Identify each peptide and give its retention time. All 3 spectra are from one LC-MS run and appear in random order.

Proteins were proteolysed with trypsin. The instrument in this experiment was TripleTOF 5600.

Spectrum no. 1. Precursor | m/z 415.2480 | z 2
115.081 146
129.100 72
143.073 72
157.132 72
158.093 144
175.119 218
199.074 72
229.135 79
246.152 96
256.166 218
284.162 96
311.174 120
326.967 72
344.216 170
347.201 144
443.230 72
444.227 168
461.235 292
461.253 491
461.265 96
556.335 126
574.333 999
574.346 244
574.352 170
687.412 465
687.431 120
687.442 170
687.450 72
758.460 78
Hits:
  AAILNTAR | 99%
Matched peaks:
y(1) +R	175.119
y(2) +A	246.152
y(3) +T	347.201
y(4) +N	461.253
y(5) +L	574.333
y(6) +I	687.412
y(6)(2+)	344.216
y(7) +A	758.460
b(3) +AAI	256.166
y(1)-NH3	158.093
y(4)-H2O	443.230
y(4)-NH3	444.227
Eluted at 18.0 min

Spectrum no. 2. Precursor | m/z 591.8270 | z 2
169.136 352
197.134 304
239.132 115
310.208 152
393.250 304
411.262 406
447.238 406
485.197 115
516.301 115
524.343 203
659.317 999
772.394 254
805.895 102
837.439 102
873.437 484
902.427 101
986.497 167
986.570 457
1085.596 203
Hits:
  PVITLPDGSQR | 99%
Matched peaks:
y(4)	447.238
y(6) +PD	659.317
y(7) +L	772.394
y(8) +T	873.437
y(10) +VI	1085.596
b(3) +PVI	310.208
b(4) +T	411.262
b(5) +L	524.343
b(4)-H2O	393.250
a(2)	169.136
int PDGSQ	485.197
Eluted at 29.8 min

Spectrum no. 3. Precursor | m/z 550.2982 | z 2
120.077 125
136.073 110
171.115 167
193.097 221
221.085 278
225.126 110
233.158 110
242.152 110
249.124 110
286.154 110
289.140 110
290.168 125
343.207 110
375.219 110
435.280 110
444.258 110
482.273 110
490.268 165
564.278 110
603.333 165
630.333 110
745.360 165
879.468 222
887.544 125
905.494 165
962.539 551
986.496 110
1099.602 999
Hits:
  IGALDWTPAR | 99%
Matched peaks:
y(3) +PAR	343.207
y(4) +T	444.258
y(5) +W	630.333
y(6) +D	745.360
y(9) +GAL	986.496
b(2) +IG	171.115
b(3) +A	242.152
Eluted at 34.8 min